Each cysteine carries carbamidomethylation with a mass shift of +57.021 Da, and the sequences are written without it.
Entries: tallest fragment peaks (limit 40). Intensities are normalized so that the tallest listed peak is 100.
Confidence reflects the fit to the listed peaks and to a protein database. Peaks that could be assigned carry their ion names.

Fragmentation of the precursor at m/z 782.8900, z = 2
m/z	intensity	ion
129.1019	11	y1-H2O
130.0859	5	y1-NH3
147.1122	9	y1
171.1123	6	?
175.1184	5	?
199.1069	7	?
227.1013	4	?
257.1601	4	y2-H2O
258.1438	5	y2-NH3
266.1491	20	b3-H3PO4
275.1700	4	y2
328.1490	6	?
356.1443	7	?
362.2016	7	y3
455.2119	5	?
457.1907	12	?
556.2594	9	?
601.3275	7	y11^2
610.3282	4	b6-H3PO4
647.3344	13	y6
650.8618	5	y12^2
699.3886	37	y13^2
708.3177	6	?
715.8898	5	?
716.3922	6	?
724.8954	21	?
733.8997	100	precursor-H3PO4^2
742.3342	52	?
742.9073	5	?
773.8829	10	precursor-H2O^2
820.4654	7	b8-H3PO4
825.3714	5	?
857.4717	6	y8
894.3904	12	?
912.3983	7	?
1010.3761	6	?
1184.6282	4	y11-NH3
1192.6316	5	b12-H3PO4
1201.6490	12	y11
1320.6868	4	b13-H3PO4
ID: S[Phospho]PVSTRPLPSTSQK
Chance of being right: 0.99
Chemical formula: C63H110N19O25P
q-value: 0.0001
Measured neutral mass: 1563.765 Da
Stretches of unproven order: S4-R6, P7-L8, P9-T11

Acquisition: The study's record names Macaca mulatta and Rattus norvegicus. Recorded for this sample: material: dorsolateral prefrontal cortex; time: 7 years of age; age group: young; extract: heat-stable fraction, TiO2 phosphopeptide enrichment. Proteolysis was carried out with trypsin. Source instrument: Q Exactive.